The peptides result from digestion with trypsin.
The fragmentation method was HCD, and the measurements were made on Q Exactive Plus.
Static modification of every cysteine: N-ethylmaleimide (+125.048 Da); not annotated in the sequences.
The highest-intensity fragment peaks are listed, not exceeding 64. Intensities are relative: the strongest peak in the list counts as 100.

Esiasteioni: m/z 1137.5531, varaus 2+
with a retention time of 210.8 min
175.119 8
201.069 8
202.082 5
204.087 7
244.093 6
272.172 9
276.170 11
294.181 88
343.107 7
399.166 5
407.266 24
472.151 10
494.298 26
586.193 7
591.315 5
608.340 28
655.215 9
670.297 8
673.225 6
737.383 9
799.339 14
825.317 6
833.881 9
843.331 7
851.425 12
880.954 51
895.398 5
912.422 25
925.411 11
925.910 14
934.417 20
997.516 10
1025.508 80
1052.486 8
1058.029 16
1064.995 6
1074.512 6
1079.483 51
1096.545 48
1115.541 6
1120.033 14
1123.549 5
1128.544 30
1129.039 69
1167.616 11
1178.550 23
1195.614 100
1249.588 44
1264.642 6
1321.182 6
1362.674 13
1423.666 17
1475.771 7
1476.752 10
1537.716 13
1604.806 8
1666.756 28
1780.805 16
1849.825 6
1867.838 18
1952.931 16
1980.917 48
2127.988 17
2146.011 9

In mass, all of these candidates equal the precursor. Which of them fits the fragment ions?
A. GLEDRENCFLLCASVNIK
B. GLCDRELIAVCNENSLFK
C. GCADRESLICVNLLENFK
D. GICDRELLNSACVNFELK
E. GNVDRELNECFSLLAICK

Option B: GLCDRELIAVCNENSLFK. Series b and y, matched ions: 2 for A, 29 for B, 4 for C, 12 for D and 1 for E.

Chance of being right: 0.99
Annotated peaks: 1195.614 [b10], 294.181 [y2], 1025.508 [b8], 1129.039 [precursor-NH3 2+], 880.954 [y14 2+], 1079.483 [y8], 1096.545 [b9], 1980.917 [b16], 1249.588 [y10], 1128.544 [precursor-H2O 2+], 1666.756 [b13], 608.340 [y5], 494.298 [y4], 912.422 [b7], 407.266 [y3], 1178.550 [y9], 934.417 [b15 2+], 1867.838 [b15], 2127.988 [b17], 1423.666 [b11], 1780.805 [b14], 1952.931 [a16], 925.910 [b15-NH3 2+], 799.339 [b6], 1362.674 [y11], 1537.716 [b12], 851.425 [y7], 276.170 [y2-H2O], 925.411 [b15-H2O 2+], 1167.616 [a10], 472.151 [CNE internal], 997.516 [a8], 737.383 [y6], 833.881 [b13 2+], 1052.486 [y16 2+], 670.297 [b5], 1604.806 [y13], 586.193 [CNEN internal], 343.107 [CN internal], 244.093 [NE internal], 1849.825 [b15-H2O], 202.082 [NS internal], 399.166 [b3], 895.398 [b7-NH3], 591.315 [y5-NH3]